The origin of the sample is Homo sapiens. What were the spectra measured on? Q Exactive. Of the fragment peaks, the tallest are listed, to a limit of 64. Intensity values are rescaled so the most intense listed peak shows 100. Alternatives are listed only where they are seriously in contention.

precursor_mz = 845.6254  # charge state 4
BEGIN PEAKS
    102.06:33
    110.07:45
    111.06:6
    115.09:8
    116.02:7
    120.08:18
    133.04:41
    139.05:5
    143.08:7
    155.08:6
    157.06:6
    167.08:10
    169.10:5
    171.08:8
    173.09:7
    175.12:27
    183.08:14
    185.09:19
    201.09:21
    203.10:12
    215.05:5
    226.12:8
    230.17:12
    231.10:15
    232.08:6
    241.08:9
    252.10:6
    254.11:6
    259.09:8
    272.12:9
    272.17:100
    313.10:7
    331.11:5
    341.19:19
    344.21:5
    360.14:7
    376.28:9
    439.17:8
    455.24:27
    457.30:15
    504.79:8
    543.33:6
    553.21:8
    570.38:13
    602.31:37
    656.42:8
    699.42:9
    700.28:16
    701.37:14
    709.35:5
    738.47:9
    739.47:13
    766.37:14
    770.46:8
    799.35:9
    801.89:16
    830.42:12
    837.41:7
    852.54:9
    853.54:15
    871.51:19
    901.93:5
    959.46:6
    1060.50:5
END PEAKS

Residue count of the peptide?
27 residues.

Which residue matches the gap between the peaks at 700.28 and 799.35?
Observed 99.07, residue mass 99.07, matched to valine (V).

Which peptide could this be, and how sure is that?
[TMT6plex]-NIIEATHMYDNAAEAC[Carbamidomethyl]STTEEVFNS[Phospho]PR
Confidence in the match: very high

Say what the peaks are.
  175.12 y(1)
  272.17 y(2)
  439.17 y(3)
  553.21 y(4)
  700.28 y(5)
  799.35 y(6)
  344.21 b(1)
  457.30 b(2)
  570.38 b(3)
  699.42 b(4)
  770.46 b(5)
  871.51 b(6)
  504.79 b(7)(2+)
  709.35 b(10)(2+)
  766.37 b(11)(2+)
  801.89 b(12)(2+)
  837.41 b(13)(2+)
  901.93 b(14)(2+)
  341.19 y(3)-H3PO4
  455.24 y(4)-H3PO4
  602.31 y(5)-H3PO4
  701.37 y(6)-H3PO4
  830.42 y(7)-H3PO4
  959.46 y(8)-H3PO4
  1060.50 y(9)-H3PO4
  115.09 internal AA-CO
  143.08 internal AA
  155.08 internal AT-H2O
  173.09 internal AT
  183.08 internal EA-H2O
  185.09 internal TT-H2O
  201.09 internal EA
  203.10 internal TT
  231.10 internal TE
  232.08 internal AC[Carbamidomethyl]
  241.08 internal EE-H2O
  254.11 internal AAE-H2O
  259.09 internal EE
  272.12 internal AAE
  360.14 internal TEE
  102.06 imm. E
  110.07 imm. H
  120.08 imm. F
  133.04 imm. C(cam)
  230.17 whole tag

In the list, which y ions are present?
y1, y2, y3, y4, y5 and y6.

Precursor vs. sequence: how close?
Calculated m/z 845.6257 implies an error of -0.3 ppm.

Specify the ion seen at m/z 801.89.
The annotation at m/z 801.89 is b(12)(2+), which stands for the first 12 residues (NIIEATHMYDNA), charge 2+.

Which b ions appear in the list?
b1, b2, b3, b4, b5, b6, b7, b10, b11, b12, b13 and b14.